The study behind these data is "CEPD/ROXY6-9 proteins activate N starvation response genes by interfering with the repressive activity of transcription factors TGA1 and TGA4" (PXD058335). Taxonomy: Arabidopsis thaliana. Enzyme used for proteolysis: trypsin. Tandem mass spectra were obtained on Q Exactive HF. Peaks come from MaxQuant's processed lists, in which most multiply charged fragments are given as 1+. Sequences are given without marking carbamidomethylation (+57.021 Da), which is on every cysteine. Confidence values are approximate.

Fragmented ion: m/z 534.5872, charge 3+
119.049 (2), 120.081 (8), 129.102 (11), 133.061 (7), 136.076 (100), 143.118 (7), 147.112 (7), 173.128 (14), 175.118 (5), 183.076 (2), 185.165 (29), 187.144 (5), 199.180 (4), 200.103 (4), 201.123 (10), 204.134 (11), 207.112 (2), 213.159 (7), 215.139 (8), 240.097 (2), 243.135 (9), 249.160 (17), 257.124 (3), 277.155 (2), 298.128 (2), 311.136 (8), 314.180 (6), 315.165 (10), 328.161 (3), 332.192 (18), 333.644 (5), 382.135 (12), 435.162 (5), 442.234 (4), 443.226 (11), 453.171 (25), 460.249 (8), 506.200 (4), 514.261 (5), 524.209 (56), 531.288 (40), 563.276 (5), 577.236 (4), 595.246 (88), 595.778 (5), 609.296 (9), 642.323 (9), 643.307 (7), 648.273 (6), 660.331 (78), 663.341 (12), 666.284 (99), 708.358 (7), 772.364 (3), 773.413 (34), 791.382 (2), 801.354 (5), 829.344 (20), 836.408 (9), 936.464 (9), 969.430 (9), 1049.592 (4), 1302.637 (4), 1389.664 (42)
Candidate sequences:
1) (+27.99)-HSEAAAAYIEAQQGK 55%
2) HS(+27.99)EAAAAYIEAQQGK 30%
The peaks do not settle the modification site.
Interpreted peaks for the first candidate:
119.049 2 ?
120.081 8 ?
129.102 11 y1-H2O
133.061 7 ?
136.076 100 Y immonium
143.118 7 ?
147.112 7 y1
173.128 14 ?
175.118 5 ?
183.076 2 ?
185.165 29 ?
187.144 5 ?
199.180 4 ?
200.103 4 internal-AQ
201.123 10 ?
204.134 11 y2
207.112 2 ?
213.159 7 ?
215.139 8 internal-IE-CO
240.097 2 ?
243.135 9 internal-IE
249.160 17 internal-YI-CO
257.124 3 internal-QQ
277.155 2 internal-YI
298.128 2 b6 2+
311.136 8 ?
314.180 6 y3-H2O
315.165 10 y3-NH3
328.161 3 internal-AQQ
332.192 18 y3
333.644 5 b7 2+
382.135 12 b3
435.162 5 b4-H2O
442.234 4 ?
443.226 11 y4-NH3
453.171 25 b4
460.249 8 y4
506.200 4 b5-H2O
514.261 5 y5-NH3
524.209 56 b5
531.288 40 y5
563.276 5 ?
577.236 4 b6-H2O
595.246 88 b6
595.778 5 ?
609.296 9 ?
642.323 9 y6-H2O
643.307 7 y6-NH3
648.273 6 b7-H2O
660.331 78 y6
663.341 12 ?
666.284 99 b7
708.358 7 ?
772.364 3 ?
773.413 34 y7
791.382 2 ?
801.354 5 a8
829.344 20 b8
836.408 9 ?
936.464 9 ?
969.430 9 ?
1049.592 4 ?
1302.637 4 ?
1389.664 42 ?